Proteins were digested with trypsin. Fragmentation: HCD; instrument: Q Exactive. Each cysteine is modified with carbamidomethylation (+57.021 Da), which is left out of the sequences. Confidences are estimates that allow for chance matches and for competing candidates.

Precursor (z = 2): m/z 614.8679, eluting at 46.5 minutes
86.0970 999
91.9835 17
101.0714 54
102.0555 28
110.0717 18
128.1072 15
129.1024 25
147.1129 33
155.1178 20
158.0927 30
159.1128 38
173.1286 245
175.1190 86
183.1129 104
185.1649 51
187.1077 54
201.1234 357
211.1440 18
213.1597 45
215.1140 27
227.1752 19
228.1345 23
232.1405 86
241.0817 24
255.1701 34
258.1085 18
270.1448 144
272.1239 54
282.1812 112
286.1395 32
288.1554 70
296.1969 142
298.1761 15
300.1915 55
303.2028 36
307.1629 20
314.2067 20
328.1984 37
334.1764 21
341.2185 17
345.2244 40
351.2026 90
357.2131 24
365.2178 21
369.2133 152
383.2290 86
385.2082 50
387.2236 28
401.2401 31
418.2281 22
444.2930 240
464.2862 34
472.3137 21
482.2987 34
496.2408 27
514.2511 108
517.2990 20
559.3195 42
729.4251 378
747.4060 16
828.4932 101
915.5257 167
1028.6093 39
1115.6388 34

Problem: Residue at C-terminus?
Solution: Arginine [R].

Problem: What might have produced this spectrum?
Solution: ISLSVLGDVLGR [confident, 99%]

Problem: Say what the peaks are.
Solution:
| m/z | ion |
|---|---|
| 86.0970 | immonium L/I |
| 729.4251 | y7 |
| 201.1234 | b2 |
| 173.1286 | a2 |
| 444.2930 | y4 |
| 915.5257 | y9 |
| 270.1448 | SLS-H2O internal |
| 296.1969 | b3-H2O |
| 282.1812 | LSV-H2O internal |
| 183.1129 | b2-H2O |
| 828.4932 | y8 |
| 175.1190 | y1 |
| 383.2290 | b4-H2O |
| 232.1405 | y2 |
| 288.1554 | SLS internal |
| 300.1915 | LSV internal |
| 272.1239 | GDV internal |
| 187.1077 | SV internal |
| 185.1649 | VL-CO internal |
| 385.2082 | VLGD internal |
| 213.1597 | VL internal |
| 559.3195 | y5 |
| 345.2244 | y3 |
| 1028.6093 | y10 |
| 159.1128 | SV-CO internal |
| 328.1984 | y3-NH3 |
| 482.2987 | b5-H2O |
| 1115.6388 | y11 |
| 286.1395 | LGD internal |
| 401.2401 | b4 |
| 158.0927 | y1-NH3 |
| 387.2236 | SLSV internal |
| 215.1140 | y2-NH3 |
| 357.2131 | SVLG internal |
| 365.2178 | y7(2+) |
| 314.2067 | b3 |

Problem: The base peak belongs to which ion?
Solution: The annotation at m/z 86.0970 is immonium L/I, which stands for the immonium ion of leucine or isoleucine.

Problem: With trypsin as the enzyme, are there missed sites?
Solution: Count: 0.